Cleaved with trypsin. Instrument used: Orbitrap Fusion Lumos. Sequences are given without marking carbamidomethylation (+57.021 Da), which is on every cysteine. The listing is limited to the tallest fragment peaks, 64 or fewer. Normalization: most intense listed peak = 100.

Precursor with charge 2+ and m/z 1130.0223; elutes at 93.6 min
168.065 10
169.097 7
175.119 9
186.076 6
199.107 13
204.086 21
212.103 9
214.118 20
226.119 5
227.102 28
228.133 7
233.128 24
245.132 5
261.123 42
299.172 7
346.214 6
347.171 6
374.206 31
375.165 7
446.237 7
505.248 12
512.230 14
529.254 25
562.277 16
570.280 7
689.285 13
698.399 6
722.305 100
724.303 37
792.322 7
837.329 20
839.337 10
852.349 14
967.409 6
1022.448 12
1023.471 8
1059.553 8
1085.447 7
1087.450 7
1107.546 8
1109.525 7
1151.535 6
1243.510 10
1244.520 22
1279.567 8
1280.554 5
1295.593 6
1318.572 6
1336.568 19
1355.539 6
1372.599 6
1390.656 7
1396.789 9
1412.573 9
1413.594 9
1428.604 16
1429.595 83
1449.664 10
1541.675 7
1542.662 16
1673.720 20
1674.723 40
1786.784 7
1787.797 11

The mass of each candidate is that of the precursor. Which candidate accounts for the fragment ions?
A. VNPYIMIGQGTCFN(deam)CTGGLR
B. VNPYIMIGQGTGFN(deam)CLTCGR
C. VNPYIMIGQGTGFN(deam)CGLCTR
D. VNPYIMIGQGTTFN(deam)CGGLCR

D - VNPYIMIGQGTTFN(deam)CGGLCR. Matched b and y ions: 7 for A, 7 for B, 7 for C and 11 for D.

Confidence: very strong, 99%
Fragment ions:
ion	m/z
y6	722.305
internal-PYI	374.206
y7	837.329
b2	214.118
y13	1428.604
y5	562.277
y4	505.248
y11	1243.510
y1	175.119
y18++	1023.471
internal-NPY	375.165
y14	1541.675
internal-IGQ	299.172
internal-GGL	228.133
y9	1085.447